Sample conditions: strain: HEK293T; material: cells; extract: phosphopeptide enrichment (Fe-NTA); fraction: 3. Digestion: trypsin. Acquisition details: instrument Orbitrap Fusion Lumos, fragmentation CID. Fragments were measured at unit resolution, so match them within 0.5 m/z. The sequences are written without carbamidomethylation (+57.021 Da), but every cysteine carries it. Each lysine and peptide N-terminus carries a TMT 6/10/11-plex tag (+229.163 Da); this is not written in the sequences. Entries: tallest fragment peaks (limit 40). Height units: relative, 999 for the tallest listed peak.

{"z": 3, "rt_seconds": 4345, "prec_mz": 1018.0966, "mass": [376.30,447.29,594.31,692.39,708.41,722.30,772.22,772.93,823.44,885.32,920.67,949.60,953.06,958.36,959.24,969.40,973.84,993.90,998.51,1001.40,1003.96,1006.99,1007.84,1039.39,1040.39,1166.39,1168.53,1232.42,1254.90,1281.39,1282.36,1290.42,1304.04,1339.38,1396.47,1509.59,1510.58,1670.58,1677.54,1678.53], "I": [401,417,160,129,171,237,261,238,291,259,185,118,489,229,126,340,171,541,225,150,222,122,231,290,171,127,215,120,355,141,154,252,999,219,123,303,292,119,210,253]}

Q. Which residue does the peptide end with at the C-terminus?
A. Lysine (K).

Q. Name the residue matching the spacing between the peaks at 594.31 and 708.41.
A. Here the gap is 114.10, a match for asparagine (N) with its residue mass of 114.04.

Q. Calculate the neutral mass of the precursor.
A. Neutral mass: 3051.268 Da; formula: (m/z − 1.00728) × 3.

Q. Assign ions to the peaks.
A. 447.29 y2; 376.30 y1; 1254.90 b19-H3PO4^2+; 1509.59 b10; 1510.58 b10 M+1; 823.44 y5; 1039.39 y7; 772.22 y11^2+; 885.32 b5; 1290.42 b20-H3PO4^2+; 722.30 b4; 1007.84 b14^2+; 958.36 b14-H3PO4^2+; 998.51 b14-H2O^2+; 1339.38 b20^2+; 1168.53 y8; 1040.39 y7 M+1; 708.41 y4; 594.31 y3; 1001.40 y15^2+; 1281.39 b8; 692.39 y10^2+; 1166.39 y17^2+ or y18-H3PO4^2+; 1396.47 b9

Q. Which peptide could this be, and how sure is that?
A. DYDVYS[Phospho]DNDICSQESEDNFAK, highly likely, 90% / DYDVY[Phospho]SDNDICSQESEDNFAK, less likely, 5%
The peaks do not settle the modification site.

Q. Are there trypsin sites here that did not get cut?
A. No missed cleavages.